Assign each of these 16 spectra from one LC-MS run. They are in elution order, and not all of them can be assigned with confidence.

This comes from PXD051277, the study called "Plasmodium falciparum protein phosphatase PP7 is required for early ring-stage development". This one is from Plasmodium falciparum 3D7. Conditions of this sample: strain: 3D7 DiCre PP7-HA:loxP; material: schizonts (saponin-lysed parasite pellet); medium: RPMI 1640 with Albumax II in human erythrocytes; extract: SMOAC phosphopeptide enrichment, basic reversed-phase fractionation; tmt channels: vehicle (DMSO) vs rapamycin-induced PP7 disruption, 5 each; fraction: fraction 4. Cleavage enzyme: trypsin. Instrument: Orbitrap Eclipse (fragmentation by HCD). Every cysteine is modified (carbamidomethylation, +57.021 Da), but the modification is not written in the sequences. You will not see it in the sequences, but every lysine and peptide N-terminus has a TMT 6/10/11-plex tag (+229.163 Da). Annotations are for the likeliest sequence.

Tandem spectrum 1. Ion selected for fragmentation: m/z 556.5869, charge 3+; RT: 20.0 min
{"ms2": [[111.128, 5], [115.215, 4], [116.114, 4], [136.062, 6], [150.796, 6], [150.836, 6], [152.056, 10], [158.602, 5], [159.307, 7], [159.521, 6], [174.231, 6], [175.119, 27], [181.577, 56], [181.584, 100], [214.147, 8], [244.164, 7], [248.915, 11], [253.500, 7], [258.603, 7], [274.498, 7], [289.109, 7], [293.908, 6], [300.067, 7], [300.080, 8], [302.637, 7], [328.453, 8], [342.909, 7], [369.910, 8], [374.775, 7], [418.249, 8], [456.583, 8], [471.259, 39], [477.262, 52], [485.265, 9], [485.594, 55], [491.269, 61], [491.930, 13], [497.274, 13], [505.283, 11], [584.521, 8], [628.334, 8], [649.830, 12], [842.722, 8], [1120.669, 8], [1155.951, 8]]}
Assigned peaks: 175.119 is y1, 244.164 is y3^2, 418.249 is b2, 505.283 is b3
Peptide call: STSVS(+79.97)NS(+79.97)ERRR (0.70); STS(+79.97)VSNS(+79.97)ERRR (0.10); STS(+79.97)VS(+79.97)NSERRR (0.05); another sequence or form (0.15)
Localization is not certain.

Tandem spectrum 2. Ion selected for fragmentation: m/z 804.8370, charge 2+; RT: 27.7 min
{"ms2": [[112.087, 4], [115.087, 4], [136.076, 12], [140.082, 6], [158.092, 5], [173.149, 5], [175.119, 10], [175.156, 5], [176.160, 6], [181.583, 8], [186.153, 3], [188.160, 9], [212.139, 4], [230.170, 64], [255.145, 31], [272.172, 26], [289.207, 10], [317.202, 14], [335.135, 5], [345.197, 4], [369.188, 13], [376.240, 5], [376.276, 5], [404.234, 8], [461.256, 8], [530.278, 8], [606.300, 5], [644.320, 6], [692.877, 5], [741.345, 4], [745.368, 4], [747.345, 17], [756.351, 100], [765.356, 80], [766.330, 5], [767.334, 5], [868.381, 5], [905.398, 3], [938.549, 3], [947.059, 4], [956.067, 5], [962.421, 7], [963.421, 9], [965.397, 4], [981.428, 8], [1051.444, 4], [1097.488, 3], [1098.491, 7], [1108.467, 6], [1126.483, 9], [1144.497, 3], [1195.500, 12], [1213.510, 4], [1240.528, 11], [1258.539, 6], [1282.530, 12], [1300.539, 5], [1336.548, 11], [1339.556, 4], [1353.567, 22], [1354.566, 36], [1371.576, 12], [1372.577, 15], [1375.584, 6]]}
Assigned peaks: 112.087 is imm R-17, 136.076 is imm Y, 158.092 is y1-17, 175.119 is y1, 230.170 is tag ion, 255.145 is y2-17, 272.172 is y2, 289.207 is a1, 317.202 is b1, 335.135 is int GYN, 369.188 is y3-17, 376.240 is a2, 404.234 is b2, 461.256 is b3, 530.278 is b4-98, 606.300 is y5, 644.320 is b5-98, 745.368 is b6-98, 766.330 is y6, 905.398 is b7-98, 962.421 is b8-98, 981.428 is y8
Peptide call: SSGS(+79.97)NTCGYNPR (0.95); SSGSNT(+79.97)CGYNPR (0.05)
Localization is not certain.

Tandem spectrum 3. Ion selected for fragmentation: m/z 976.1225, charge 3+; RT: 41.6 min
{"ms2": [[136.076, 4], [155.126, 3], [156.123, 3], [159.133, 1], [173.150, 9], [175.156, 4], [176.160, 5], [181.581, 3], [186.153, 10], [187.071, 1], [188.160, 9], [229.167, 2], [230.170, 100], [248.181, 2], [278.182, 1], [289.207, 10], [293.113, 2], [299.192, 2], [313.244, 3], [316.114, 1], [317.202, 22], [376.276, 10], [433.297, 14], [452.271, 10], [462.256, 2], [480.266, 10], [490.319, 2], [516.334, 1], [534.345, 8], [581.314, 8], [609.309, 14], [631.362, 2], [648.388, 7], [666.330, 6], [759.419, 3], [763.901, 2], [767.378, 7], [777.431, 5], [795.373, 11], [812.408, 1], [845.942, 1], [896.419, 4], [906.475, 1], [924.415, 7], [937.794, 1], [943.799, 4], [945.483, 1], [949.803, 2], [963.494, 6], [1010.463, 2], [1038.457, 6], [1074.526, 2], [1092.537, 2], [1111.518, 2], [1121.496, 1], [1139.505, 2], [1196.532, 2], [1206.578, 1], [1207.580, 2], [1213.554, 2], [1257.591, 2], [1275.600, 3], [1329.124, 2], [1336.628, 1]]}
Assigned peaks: 136.076 is imm Y, 187.071 is int EG, 230.170 is tag ion, 289.207 is a1, 293.113 is int YE, 316.114 is int EGE, 317.202 is b1, 376.276 is y1, 433.297 is y2, 452.271 is a2, 462.256 is b2-18, 480.266 is b2, 516.334 is y3-18, 534.345 is y3, 581.314 is a3, 609.309 is b3, 631.362 is y4-17, 648.388 is y4, 666.330 is b4, 759.419 is y5-18, 767.378 is a5, 777.431 is y5, 795.373 is b5, 896.419 is a6, 906.475 is y6, 924.415 is b6, 945.483 is y7-18, 963.494 is y7, 1010.463 is a7, 1038.457 is b7, 1074.526 is y8-18, 1092.537 is y8, 1111.518 is a8, 1121.496 is b8-18, 1139.505 is b8, 1196.532 is b9, 1206.578 is y9, 1207.580 is y9 isotope, 1275.600 is y10-98
Peptide call: SYEGEENTGKS(+79.97)NEGEENTGK (0.99)

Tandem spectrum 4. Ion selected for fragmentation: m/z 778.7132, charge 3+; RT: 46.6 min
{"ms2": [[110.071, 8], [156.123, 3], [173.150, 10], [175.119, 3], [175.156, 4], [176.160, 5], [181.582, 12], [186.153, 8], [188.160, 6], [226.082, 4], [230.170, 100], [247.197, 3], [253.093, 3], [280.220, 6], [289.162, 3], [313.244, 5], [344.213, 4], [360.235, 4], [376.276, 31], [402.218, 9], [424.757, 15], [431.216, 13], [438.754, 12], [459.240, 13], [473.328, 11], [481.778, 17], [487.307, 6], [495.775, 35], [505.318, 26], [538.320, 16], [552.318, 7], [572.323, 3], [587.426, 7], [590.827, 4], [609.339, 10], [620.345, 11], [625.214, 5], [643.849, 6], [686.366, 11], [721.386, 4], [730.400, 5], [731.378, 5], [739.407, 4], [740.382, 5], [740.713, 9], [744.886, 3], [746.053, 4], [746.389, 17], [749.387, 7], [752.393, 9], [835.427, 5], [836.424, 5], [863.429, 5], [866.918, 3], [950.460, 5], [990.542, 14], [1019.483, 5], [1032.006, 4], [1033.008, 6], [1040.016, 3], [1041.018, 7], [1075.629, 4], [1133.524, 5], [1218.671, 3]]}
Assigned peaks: 230.170 is tag ion, 376.276 is y1, 438.754 is b3^2, 487.307 is y2-18, 495.775 is b4^2, 505.318 is y2, 552.318 is b5^2, 587.426 is b1, 609.339 is b6^2, 620.345 is y3, 643.849 is b7-98^2, 731.378 is y4-18, 746.053 is precursor-98^3, 749.387 is y4, 863.429 is y5, 950.460 is y6, 990.542 is b4, 1019.483 is y7-98, 1133.524 is y8-98
Peptide call: KCENINS(+79.97)SNEDEK (0.98)

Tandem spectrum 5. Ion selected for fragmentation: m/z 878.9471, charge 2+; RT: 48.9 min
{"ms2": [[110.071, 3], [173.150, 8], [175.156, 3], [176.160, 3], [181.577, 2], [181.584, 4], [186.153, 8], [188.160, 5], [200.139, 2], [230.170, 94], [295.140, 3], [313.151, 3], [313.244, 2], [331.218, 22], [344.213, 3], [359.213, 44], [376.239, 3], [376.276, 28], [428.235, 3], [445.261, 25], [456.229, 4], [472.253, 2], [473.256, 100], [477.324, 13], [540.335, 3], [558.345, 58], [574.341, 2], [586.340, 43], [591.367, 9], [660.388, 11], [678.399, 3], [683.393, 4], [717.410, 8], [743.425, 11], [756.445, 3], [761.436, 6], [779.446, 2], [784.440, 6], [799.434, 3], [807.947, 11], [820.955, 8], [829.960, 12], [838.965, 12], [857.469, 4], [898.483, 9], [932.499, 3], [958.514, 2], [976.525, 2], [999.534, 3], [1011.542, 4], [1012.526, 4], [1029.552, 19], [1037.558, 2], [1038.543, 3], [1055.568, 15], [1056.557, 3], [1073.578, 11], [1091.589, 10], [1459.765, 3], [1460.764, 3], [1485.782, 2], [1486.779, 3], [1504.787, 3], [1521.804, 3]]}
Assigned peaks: 230.170 is tag ion, 295.140 is int PTN-18, 313.151 is int PTN, 331.218 is a1, 359.213 is b1, 376.276 is y1, 445.261 is a2, 456.229 is b2-17, 473.256 is b2, 477.324 is y2, 558.345 is a3, 574.341 is y3-17, 586.340 is b3, 591.367 is y3, 660.388 is y4-98, 683.393 is b4, 756.445 is a5, 761.436 is y5-98, 784.440 is b5, 829.960 is precursor-98^2, 898.483 is b6, 976.525 is y7-98, 999.534 is b7, 1073.578 is y8-98
Peptide call: ENLPTNTS(+79.97)NTK (0.80); ENLPTNT(+79.97)SNTK (0.20)
Localization is not certain.

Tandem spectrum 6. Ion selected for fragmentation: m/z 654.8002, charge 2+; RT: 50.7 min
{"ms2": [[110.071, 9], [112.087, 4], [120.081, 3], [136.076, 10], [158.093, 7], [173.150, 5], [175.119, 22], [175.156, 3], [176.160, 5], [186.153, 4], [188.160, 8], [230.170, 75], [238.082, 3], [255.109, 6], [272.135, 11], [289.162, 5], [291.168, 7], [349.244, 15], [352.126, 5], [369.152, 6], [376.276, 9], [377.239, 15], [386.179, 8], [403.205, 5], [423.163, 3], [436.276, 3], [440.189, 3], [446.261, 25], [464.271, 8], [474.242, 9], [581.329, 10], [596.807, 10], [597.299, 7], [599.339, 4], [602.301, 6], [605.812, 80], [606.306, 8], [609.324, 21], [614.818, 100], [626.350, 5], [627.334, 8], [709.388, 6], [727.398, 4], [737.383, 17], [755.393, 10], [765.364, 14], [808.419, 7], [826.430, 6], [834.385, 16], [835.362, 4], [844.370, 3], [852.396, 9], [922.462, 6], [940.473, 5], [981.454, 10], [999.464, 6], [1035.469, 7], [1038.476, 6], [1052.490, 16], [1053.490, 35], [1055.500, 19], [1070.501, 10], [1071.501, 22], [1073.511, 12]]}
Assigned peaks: 112.087 is imm R-17, 120.081 is imm F, 136.076 is imm Y, 158.093 is y1-17, 175.119 is y1, 230.170 is tag ion, 272.135 is y2-17, 289.162 is y2, 349.244 is a1, 377.239 is b1, 386.179 is y3-17, 403.205 is y3, 446.261 is b2-98, 474.242 is y4, 602.301 is y5, 605.812 is precursor-98^2, 609.324 is b3-98, 737.383 is b4-98, 765.364 is y6, 808.419 is b5-98, 834.385 is y7-98, 835.362 is b4, 922.462 is b6-98
Peptide call: FS(+79.97)YQANNR (0.99)

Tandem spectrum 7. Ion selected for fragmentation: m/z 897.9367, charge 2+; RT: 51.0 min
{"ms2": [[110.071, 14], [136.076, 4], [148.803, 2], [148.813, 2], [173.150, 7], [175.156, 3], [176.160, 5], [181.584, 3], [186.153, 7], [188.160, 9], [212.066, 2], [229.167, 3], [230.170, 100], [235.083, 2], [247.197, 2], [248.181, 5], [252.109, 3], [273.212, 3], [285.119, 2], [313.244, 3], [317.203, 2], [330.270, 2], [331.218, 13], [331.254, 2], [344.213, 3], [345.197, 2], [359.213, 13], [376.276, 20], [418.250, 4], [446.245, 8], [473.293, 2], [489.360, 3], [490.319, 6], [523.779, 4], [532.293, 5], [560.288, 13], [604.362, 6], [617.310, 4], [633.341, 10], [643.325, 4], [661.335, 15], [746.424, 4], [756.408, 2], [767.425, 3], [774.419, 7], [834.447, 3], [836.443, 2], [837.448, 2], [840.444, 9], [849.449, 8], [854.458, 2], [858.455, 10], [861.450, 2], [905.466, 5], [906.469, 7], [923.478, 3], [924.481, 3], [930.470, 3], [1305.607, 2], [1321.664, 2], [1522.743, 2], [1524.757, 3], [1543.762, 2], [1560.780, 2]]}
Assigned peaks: 136.076 is imm Y, 230.170 is tag ion, 331.218 is a1, 359.213 is b1, 376.276 is y1, 418.250 is a2, 446.245 is b2, 473.293 is y2-17, 490.319 is y2, 532.293 is a3, 560.288 is b3, 604.362 is y3, 633.341 is a4, 643.325 is b4-18, 661.335 is b4, 746.424 is a5, 756.408 is b5-18, 767.425 is y4, 774.419 is b5, 836.443 is y5-98, 861.450 is b6, 923.478 is y6-98, 930.470 is b7-98
Peptide call: ESNTLSS(+79.97)YNNK (0.70); ESNTLS(+79.97)SYNNK (0.30)
Localization is not certain.

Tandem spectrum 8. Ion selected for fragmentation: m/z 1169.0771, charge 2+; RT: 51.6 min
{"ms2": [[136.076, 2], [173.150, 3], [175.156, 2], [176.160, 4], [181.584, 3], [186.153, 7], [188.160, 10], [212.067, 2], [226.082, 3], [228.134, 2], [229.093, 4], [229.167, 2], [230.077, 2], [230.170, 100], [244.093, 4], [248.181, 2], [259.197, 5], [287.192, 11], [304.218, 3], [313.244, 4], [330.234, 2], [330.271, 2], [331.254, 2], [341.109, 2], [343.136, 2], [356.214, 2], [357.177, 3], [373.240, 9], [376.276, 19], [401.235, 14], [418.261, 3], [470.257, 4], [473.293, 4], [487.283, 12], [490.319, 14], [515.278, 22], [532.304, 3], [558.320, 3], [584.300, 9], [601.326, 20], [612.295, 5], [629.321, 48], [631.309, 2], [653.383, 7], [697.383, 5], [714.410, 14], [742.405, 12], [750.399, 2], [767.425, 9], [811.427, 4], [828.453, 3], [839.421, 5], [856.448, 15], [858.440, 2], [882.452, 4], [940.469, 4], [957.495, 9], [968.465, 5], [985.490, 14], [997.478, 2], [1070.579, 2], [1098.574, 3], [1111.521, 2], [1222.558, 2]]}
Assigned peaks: 136.076 is imm Y, 226.082 is int NE-18, 228.134 is int NI, 229.093 is int NN, 230.077 is int ND, 230.170 is tag ion, 244.093 is int NE, 259.197 is a1, 287.192 is b1, 343.136 is int NNN, 357.177 is int INE, 373.240 is a2, 376.276 is y1, 401.235 is b2, 473.293 is y2-17, 487.283 is a3, 490.319 is y2, 515.278 is b3, 601.326 is a4, 612.295 is b4-17, 629.321 is b4, 653.383 is y3, 714.410 is a5, 742.405 is b5, 750.399 is y4-17, 767.425 is y4, 828.453 is a6, 839.421 is b6-17, 856.448 is b6, 882.452 is y5, 957.495 is a7, 968.465 is b7-17, 985.490 is b7, 997.478 is y6, 1070.579 is a8, 1098.574 is b8, 1111.521 is y7, 1222.558 is y8-17
Peptide call: GNNNINEIQNDDNYNK (0.99)

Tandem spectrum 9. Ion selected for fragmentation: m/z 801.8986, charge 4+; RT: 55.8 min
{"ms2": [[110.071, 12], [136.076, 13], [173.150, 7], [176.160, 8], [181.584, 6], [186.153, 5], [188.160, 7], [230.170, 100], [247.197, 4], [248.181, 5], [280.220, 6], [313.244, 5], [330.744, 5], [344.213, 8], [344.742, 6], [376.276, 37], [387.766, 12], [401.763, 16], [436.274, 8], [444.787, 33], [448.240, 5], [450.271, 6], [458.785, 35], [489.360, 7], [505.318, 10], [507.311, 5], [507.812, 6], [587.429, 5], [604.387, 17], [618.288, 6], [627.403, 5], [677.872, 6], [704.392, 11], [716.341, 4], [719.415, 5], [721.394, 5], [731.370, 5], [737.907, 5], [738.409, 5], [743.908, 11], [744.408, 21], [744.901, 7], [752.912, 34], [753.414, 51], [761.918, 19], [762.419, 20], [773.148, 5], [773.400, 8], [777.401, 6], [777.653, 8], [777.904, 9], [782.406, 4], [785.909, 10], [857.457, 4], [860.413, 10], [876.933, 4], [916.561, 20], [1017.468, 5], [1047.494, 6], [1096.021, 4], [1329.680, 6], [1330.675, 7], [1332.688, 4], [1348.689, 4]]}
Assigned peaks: 136.076 is imm Y, 230.170 is tag ion, 344.742 is b2^2, 376.276 is y1, 401.763 is b3^2, 450.271 is b4-17^2, 458.785 is b4^2, 505.318 is y2, 507.311 is b5^2, 507.812 is b5^2 isotope, 587.429 is b1, 604.387 is y3, 677.872 is b8^2, 719.415 is y4, 721.394 is b9^2, 777.401 is precursor-98^4, 777.653 is precursor-98^4 isotope, 777.904 is precursor-98^4 2nd isotope, 785.909 is b10^2, 876.933 is y13-98^2, 916.561 is b4, 1047.494 is y16-98^2, 1096.021 is y17-98^2
Peptide call: KTNNPPEDSEVYRENSS(+79.97)DVEK (0.50); KTNNPPEDSEVYRENS(+79.97)SDVEK (0.40); KTNNPPEDS(+79.97)EVYRENSSDVEK (0.05)
Localization is not certain.

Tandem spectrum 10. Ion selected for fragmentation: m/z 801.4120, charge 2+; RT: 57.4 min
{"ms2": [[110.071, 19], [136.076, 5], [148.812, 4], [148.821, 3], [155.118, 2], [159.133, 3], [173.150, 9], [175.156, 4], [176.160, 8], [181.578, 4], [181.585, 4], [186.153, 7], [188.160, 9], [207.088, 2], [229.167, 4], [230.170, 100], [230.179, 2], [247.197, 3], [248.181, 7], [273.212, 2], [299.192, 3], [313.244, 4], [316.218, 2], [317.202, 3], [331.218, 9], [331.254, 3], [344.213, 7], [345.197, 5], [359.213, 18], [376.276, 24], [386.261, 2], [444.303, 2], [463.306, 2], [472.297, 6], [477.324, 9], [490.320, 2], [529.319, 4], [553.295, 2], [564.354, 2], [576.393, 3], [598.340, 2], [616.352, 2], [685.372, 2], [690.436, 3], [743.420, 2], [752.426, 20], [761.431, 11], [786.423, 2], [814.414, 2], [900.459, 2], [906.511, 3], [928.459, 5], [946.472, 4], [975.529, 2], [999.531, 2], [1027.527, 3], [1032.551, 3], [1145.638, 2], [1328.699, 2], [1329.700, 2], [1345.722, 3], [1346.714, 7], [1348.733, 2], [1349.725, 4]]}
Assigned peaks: 230.170 is tag ion, 331.218 is a1, 359.213 is b1, 376.276 is y1, 444.303 is a2, 472.297 is b2, 477.324 is y2, 529.319 is b3, 576.393 is y3, 598.340 is b4-18, 616.352 is b4, 685.372 is b5-98, 690.436 is y4, 752.426 is precursor-98^2, 814.414 is b6-98, 928.459 is b7-98, 975.529 is y7-98, 1027.527 is b8-98, 1032.551 is y8-98, 1145.638 is y9-98
Peptide call: ELGSS(+79.97)ENVTK (0.50); ELGS(+79.97)SENVTK (0.45)
Localization is not certain.

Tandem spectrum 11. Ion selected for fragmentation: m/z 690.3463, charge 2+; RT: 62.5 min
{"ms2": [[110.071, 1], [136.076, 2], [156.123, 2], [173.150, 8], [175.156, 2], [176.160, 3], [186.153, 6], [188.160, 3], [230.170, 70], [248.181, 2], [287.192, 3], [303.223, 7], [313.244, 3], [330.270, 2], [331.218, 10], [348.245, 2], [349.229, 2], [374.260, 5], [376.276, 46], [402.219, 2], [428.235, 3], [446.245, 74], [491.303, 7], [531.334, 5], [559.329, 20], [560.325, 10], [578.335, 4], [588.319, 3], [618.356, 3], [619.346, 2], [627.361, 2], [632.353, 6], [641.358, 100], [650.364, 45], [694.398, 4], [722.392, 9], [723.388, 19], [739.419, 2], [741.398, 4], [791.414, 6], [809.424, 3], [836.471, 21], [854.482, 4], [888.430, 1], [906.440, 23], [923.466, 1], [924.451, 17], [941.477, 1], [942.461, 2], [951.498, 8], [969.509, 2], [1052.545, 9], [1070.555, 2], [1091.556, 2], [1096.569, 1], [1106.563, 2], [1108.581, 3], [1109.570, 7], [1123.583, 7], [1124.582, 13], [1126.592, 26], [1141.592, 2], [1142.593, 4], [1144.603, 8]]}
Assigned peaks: 136.076 is imm Y, 230.170 is tag ion, 303.223 is a1, 331.218 is b1, 376.276 is y1, 428.235 is b2-18, 446.245 is b2, 491.303 is y2, 531.334 is a3, 559.329 is b3, 560.325 is y3-98, 641.358 is precursor-98^2, 694.398 is a4, 722.392 is b4, 723.388 is y4-98, 791.414 is b5-98, 836.471 is y5-98, 906.440 is b6-98, 951.498 is y6-98
Peptide call: TDIYS(+79.97)DK (0.99)

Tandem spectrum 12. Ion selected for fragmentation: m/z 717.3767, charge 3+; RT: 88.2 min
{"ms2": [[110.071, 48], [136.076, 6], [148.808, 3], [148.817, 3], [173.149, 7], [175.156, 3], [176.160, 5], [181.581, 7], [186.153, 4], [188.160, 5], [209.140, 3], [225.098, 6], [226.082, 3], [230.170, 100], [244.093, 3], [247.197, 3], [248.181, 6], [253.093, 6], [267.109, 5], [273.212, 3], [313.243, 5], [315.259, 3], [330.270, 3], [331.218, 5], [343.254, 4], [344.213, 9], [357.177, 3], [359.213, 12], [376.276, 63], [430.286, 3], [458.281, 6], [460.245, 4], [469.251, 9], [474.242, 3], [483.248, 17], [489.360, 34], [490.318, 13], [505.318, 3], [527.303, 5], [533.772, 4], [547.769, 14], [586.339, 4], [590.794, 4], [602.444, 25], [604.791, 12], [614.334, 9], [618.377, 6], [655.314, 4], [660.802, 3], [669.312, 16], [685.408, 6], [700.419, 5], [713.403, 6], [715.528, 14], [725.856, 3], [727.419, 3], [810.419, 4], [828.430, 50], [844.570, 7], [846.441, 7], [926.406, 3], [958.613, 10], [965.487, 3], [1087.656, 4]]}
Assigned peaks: 110.071 is imm H, 225.098 is int DH-28, 226.082 is int EN-18, 230.170 is tag ion, 244.093 is int EN, 253.093 is int DH, 267.109 is int HE, 331.218 is a1, 357.177 is int NEL, 359.213 is b1, 376.276 is y1, 430.286 is a2, 458.281 is b2, 483.248 is b7-98^2, 489.360 is y2, 527.303 is b3-98, 547.769 is b8-98^2, 602.444 is y3, 604.791 is b9-98^2, 614.334 is b4-98, 669.312 is b10-98^2, 713.403 is b5-98, 715.528 is y4, 725.856 is b11-98^2, 828.430 is b6-98, 844.570 is y5, 926.406 is b6, 958.613 is y6, 965.487 is b7-98, 1087.656 is y7
Peptide call: EVS(+79.97)SVDHENELLLK (0.70); EVSS(+79.97)VDHENELLLK (0.25)
Localization is not certain.

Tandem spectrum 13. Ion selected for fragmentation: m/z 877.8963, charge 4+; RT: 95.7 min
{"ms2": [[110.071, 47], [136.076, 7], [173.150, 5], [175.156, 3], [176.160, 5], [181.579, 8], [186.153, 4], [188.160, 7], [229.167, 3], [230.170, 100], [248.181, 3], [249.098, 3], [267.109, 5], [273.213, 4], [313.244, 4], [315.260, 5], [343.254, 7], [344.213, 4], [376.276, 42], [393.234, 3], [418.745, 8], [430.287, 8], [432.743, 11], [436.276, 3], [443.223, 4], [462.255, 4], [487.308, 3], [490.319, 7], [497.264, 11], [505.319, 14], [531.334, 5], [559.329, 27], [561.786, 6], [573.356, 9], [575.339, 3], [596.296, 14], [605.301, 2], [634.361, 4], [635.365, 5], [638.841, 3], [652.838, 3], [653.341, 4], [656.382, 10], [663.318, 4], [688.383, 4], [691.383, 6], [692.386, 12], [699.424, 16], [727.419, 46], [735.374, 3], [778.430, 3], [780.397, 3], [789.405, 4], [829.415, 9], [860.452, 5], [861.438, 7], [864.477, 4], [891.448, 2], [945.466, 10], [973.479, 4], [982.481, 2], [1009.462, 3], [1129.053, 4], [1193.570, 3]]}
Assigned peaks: 110.071 is imm H, 136.076 is imm Y, 230.170 is tag ion, 249.098 is int HE-18, 267.109 is int HE, 315.260 is a1, 343.254 is b1, 376.276 is y1, 430.287 is b2, 432.743 is b6^2, 490.319 is y2, 497.264 is b7^2, 531.334 is a3, 559.329 is b3, 561.786 is b8^2, 573.356 is y3-64, 596.296 is b9-98^2, 652.838 is b10-98^2, 653.341 is b10-98^2 isotope, 656.382 is b4, 688.383 is y4-64, 699.424 is a5, 727.419 is b5, 864.477 is b6, 945.466 is y6-64, 1009.462 is y6
Peptide call: LSEPAHEES(+79.97)IYFTYRS(+79.97)VTPCDM(+15.99)NK (0.30); LSEPAHEES(+79.97)IYFT(+79.97)YRSVTPCDM(+15.99)NK (0.20); LSEPAHEES(+79.97)IYFTY(+79.97)RSVTPCDM(+15.99)NK (0.15); LSEPAHEES(+79.97)IY(+79.97)FTYRSVTPCDM(+15.99)NK (0.15); another sequence or form (0.20)
Localization is not certain.

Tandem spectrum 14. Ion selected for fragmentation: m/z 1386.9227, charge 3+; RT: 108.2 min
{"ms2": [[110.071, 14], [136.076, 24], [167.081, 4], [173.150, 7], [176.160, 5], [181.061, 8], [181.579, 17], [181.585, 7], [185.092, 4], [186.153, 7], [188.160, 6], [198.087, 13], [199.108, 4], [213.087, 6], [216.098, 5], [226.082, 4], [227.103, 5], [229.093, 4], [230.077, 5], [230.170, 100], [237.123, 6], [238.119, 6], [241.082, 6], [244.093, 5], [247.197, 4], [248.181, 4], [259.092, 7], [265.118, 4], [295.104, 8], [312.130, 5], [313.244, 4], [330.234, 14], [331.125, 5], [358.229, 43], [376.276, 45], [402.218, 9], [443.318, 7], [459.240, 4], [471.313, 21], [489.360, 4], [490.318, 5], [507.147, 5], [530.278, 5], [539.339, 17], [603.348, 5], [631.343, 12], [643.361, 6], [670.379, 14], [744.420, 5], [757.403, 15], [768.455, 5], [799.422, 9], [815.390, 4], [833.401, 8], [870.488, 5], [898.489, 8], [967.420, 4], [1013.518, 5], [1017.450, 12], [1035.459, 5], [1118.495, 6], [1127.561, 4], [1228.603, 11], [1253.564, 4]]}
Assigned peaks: 136.076 is imm Y, 198.087 is int TN-18, 216.098 is int TN, 226.082 is int EN-18, 229.093 is int NN, 230.077 is int ND, 230.170 is tag ion, 237.123 is int TY-28, 244.093 is int EN, 265.118 is int TY, 330.234 is a1, 331.125 is int TND, 358.229 is b1, 376.276 is y1, 443.318 is a2, 471.313 is b2, 539.339 is y2, 603.348 is a3, 631.343 is b3, 670.379 is y3, 799.422 is y4, 815.390 is b5-18, 833.401 is b5, 898.489 is y5, 1013.518 is y6, 1017.450 is b7-18, 1035.459 is b7, 1118.495 is b8-18, 1127.561 is y7, 1228.603 is y8
Peptide call: QICSDSDTY(+79.97)TYNNM(+15.99)NNNDVENITNDVEMYK (0.35); QICSDSDT(+79.97)YTYNNM(+15.99)NNNDVENITNDVEMYK (0.25); QICSDSDTYTY(+79.97)NNM(+15.99)NNNDVENITNDVEMYK (0.15); QICSDSDTYT(+79.97)YNNM(+15.99)NNNDVENITNDVEMYK (0.10); another sequence or form (0.15)
Localization is not certain.

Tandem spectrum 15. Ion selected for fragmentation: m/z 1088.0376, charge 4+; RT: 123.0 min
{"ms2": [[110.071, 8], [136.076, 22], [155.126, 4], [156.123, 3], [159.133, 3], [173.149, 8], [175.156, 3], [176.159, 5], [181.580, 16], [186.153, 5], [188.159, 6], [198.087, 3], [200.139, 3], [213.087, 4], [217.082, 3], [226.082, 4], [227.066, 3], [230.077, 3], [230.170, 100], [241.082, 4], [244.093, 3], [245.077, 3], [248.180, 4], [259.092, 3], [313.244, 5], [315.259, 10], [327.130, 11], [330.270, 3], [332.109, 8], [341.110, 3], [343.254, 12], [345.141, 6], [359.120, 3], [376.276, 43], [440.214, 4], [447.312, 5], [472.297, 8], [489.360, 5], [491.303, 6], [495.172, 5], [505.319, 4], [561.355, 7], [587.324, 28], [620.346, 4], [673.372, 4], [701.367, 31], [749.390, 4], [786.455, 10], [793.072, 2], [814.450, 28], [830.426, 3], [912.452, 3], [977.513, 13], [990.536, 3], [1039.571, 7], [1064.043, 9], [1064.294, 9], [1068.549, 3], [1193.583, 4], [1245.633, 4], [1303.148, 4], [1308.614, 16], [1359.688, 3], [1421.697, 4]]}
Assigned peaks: 136.076 is imm Y, 217.082 is int SE, 226.082 is int NE-18, 227.066 is int ED-18, 230.077 is int DN, 230.170 is tag ion, 241.082 is int EE-18, 244.093 is int NE, 245.077 is int ED, 259.092 is int EE, 315.259 is a1, 332.109 is int SED, 341.110 is int EDN-18, 343.254 is b1, 359.120 is int EDN, 376.276 is y1, 472.297 is b2, 491.303 is y2, 495.172 is int YSED, 587.324 is b3, 620.346 is y3, 673.372 is a4, 701.367 is b4, 749.390 is y4, 786.455 is a5, 814.450 is b5, 912.452 is y5, 977.513 is b6, 1193.583 is b8, 1308.614 is b9, 1421.697 is b10
Peptide call: IEDNIYSEDLLIDNEEKYES(+79.97)EKYEEDK (0.60); IEDNIYSEDLLIDNEEKY(+79.97)ESEKYEEDK (0.35)
Localization is not certain.

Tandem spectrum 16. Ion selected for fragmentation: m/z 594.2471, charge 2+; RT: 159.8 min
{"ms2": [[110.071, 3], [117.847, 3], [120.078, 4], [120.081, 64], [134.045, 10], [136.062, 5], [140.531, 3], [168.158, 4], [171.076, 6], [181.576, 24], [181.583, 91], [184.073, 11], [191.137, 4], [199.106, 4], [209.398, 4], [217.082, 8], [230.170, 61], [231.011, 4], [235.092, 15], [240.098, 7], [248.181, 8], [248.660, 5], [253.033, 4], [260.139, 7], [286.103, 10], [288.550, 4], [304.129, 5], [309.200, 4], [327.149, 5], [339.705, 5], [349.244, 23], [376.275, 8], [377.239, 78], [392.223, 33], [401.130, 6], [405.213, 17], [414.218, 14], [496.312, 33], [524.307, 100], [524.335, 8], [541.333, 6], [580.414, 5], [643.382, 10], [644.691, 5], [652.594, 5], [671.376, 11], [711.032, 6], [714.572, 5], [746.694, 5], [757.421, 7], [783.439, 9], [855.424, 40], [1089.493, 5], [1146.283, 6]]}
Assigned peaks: 120.081 is imm F, 134.045 is y1, 217.082 is y2-18, 230.170 is tag ion, 235.092 is y2, 349.244 is a1, 377.239 is b1, 496.312 is a2, 524.307 is b2, 643.382 is a3, 671.376 is b3, 855.424 is b5-98
Peptide call: FFFS(+79.97)DTD (0.99)